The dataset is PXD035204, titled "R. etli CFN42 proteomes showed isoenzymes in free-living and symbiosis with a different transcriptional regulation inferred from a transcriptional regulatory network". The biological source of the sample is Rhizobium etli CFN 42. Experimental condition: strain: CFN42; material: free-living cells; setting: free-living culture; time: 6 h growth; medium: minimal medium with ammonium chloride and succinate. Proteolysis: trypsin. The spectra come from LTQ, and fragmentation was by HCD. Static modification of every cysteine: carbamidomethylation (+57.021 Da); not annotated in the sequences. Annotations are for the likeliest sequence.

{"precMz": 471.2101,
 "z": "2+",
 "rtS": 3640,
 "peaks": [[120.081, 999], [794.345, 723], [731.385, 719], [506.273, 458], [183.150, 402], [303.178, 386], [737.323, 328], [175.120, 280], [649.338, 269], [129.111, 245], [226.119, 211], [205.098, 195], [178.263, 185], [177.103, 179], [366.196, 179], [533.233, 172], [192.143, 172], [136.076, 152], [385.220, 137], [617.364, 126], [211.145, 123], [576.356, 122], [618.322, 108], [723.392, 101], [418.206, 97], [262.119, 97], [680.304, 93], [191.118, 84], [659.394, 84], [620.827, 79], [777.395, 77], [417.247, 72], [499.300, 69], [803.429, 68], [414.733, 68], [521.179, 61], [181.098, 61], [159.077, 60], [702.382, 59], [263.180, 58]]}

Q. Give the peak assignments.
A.
  120.081 imm. F
  794.345 y7
  303.178 y2
  737.323 y6
  175.120 y1
  205.098 b2
  177.103 a2
  533.233 y4
  418.206 y3
  262.119 b3
  680.304 y5

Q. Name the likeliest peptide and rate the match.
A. FGGFDDQR
Confidence: 99%

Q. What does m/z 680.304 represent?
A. At m/z 680.304 the ion is y5, which denotes the last 5 residues (FDDQR), charge 1+.

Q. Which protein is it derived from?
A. Probable serine-type D-Ala-D-Ala carboxypeptidase protein (RHE_CH02211, Q2K844), residues 497 to 504.

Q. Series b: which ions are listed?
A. b2 and b3.